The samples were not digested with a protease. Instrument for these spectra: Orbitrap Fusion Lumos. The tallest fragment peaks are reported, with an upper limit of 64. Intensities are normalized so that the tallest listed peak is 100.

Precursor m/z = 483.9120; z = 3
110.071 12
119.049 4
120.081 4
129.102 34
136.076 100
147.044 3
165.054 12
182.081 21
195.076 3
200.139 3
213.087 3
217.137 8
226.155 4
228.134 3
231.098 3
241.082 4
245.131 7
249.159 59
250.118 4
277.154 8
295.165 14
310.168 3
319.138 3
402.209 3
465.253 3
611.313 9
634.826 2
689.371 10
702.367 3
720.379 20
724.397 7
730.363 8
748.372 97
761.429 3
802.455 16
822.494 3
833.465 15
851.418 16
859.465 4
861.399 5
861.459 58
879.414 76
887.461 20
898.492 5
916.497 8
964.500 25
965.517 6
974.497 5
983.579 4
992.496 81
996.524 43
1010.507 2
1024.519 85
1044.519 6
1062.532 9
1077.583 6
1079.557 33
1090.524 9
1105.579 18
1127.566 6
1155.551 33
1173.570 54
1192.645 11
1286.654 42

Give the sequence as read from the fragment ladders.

Precursor m/z = 483.9120, charge = 3+, neutral mass = 1448.714 Da.

y-ion series, C-terminus onward, starting at 19.018 (water plus a proton):
y1 182.081: +163.063 = Y
y2 295.165: +113.084 = L/I
y(n) 1044.519: +749.354 = unidentified residues
y(n) 1173.570: +129.051 = E
y(n) 1286.654: +113.084 = L/I
Intact peptide (MH+) less the final y ion: 163.07 = Y

b ladder, read from the N-terminal end, beginning with a proton (1.007):
b2 277.154: +276.147 = a gap that may be L/I + Y (this step gives no order)
b(n) 887.461: +610.307 = unidentified residues
b(n) 1024.519: +137.058 = H
b(n) 1155.551: +131.032 = M
Spacing between the final b ion and MH+ minus water: 276.16 = a gap that may be L/I + Y (this step gives no order)

Joining the ladders at b 887.461 and y 1044.519: 481.25 = unidentified residues

What the steps support is YLE[gap 481.25]HMLY; they leave the rest open. I and L are not distinguished.

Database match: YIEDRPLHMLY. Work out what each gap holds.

481.25 = DRPL (calculated 481.265)
Peptide mass: 1448.712 Da (calculated).

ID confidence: 99%
Fragment matches:
110.071: imm H
136.076: imm Y
182.081: y1
249.159: a2
277.154: b2
295.165: y2
465.253: y7++
634.826: b10++
859.465: a7
887.461: b7
996.524: a8
1024.519: b8
1044.519: y8
1127.566: a9
1155.551: b9
1173.570: y9
1286.654: y10